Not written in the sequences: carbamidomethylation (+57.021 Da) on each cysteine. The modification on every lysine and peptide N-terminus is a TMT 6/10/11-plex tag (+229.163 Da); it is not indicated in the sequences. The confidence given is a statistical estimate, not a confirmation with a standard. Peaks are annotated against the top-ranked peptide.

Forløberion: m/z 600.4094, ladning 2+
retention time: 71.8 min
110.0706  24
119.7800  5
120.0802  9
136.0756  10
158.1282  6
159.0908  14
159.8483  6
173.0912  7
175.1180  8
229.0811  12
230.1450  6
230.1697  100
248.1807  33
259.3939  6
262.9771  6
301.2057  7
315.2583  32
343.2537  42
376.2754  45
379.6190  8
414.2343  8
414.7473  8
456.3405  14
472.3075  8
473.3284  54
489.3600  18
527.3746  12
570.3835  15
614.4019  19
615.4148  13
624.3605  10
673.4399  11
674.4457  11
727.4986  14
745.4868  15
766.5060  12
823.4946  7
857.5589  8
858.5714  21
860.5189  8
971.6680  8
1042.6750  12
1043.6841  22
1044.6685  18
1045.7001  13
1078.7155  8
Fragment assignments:
y1+ 376.2754
y2+ 473.3284
y4+ 673.4399
y6+ 857.5589
b1+ 343.2537
b2+ 456.3405
b3+ 527.3746
b4+ 614.4019
b5+ 727.4986
a1+ 315.2583
intact tag 230.1697
Match: ILASLPK
P(correct): 0.80
Lower-ranked matches: LLASLPK, probability 0.15
I/L variants: identical fragment masses.
Measured neutral mass: 1198.804 Da

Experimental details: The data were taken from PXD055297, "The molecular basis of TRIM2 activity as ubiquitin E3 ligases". Species listed for the study: Homo sapiens and Mus musculus. Sample conditions: method: TMT isobaric labelling, high pH reversed-phase fractionation, nanoLC-MS/MS DDA; fraction: fraction 7. The peptides come from proteins digested with trypsin. Method used for fragmentation: HCD.